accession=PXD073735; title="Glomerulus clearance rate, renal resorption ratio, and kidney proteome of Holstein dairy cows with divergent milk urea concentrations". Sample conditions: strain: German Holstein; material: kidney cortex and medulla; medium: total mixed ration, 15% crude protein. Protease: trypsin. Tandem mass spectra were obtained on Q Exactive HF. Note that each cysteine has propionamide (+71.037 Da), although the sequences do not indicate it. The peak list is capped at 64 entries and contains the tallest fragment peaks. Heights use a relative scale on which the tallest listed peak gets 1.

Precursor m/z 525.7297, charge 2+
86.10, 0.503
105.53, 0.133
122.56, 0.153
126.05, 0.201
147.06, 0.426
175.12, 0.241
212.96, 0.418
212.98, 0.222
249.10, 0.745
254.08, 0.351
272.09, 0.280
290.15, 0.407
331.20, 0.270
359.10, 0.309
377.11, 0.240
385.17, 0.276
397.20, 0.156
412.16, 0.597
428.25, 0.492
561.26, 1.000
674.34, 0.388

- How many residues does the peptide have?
  Peptide length = 9 residues.

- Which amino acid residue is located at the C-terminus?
  Arginine, symbol R.

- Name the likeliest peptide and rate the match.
  DSCIGVDDR
ID confidence: 99%
Runners-up: none

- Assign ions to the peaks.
  y5 (561.26), imm(L/I) (86.10), y2 (290.15), y6 (674.34), b3-H2O (359.10), y1 (175.12), b3 (377.11)

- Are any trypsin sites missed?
  None.